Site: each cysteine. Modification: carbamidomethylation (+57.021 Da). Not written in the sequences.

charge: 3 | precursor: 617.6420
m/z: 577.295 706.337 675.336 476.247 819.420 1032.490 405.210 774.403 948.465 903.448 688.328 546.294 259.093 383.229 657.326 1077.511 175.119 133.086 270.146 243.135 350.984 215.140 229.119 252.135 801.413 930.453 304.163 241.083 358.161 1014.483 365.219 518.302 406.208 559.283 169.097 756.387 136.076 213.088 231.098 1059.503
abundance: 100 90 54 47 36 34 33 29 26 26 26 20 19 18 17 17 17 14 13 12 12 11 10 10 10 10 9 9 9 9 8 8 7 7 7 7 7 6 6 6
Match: PATLYEVEELETATER
Reliability: firm, 99%
Formula: C80H127N19O31
Error: +5.2 ppm
Explained intensity: 96%
Cleavages seen: 14 of 15
Protein: E3 ubiquitin-protein ligase RNF31 (RNF31, Q96EP0)
Protein positions: 1017-1032
Organism: Homo sapiens
Stretches of unproven order: P1-A2
Explained peaks: 577.295 is y5, 706.337 is y6, 675.336 is b6, 476.247 is y4, 819.420 is y7, 1032.490 is b9, 405.210 is y3, 774.403 is b7, 948.465 is y8, 903.448 is b8, 688.328 is y6-H2O, 546.294 is b5, 259.093 is internal EE, 383.229 is b4, 657.326 is b6-H2O, 1077.511 is y9, 175.119 is y1, 270.146 is b3, 243.135 is internal EL, 215.140 is internal TL, 229.119 is internal EV, 252.135 is b3-H2O, 801.413 is y7-H2O, 930.453 is y8-H2O, 304.163 is y2, 241.083 is internal EE-H2O, 358.161 is internal EVE, 1014.483 is b9-H2O, 365.219 is b4-H2O, 518.302 is a5, 559.283 is y5-H2O, 169.097 is b2, 756.387 is b7-H2O, 136.076 is imm(Y), 213.088 is internal ET-H2O, 231.098 is internal ET, 1059.503 is y9-H2O

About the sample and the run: Organism of origin: Homo sapiens. Fragmented using HCD.